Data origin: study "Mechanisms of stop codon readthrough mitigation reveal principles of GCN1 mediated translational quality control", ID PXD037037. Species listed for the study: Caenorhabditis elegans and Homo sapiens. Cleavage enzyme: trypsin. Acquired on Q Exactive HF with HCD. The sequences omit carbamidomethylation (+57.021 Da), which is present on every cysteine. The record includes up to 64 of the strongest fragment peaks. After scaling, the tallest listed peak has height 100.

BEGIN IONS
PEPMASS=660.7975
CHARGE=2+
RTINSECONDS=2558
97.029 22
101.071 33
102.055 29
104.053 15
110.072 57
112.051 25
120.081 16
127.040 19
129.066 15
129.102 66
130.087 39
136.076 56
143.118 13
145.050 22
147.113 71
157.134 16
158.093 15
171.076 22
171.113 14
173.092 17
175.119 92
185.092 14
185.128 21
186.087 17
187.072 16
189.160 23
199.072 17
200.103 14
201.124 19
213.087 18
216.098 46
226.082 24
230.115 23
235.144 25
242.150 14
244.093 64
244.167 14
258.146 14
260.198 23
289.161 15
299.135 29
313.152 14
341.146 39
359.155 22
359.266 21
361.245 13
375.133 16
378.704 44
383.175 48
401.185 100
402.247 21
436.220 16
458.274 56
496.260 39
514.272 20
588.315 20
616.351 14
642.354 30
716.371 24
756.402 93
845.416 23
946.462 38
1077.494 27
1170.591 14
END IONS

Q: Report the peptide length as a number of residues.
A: Peptide length = 11 residues.

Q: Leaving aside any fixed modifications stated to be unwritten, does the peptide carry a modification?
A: No modification to report.

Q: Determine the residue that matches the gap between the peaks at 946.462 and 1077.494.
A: The difference is 131.032, which corresponds to methionine (M), residue mass 131.040.

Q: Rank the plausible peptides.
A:
1. NEMTEQADLNR	0.99

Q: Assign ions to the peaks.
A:
175.119,y1
244.093,b2
216.098,a2
341.146,internal-TEQ-H2O
946.462,y8
101.071,imm(Q)
102.055,imm(E)
1077.494,y9
226.082,b2-H2O
716.371,y6
845.416,y7
359.155,internal-TEQ
402.247,y3
588.315,y5
375.133,b3
289.161,y2
104.053,imm(M)
158.093,y1-NH3

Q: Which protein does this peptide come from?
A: Bms1-type G domain-containing protein (CELE_Y61A9LA.10, Q9N306, Caenorhabditis elegans), residues 627 to 637.

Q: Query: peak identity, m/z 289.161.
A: That's y2 at m/z 289.161, in other words the last 2 residues (NR), charge 1+.

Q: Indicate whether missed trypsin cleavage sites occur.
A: None present.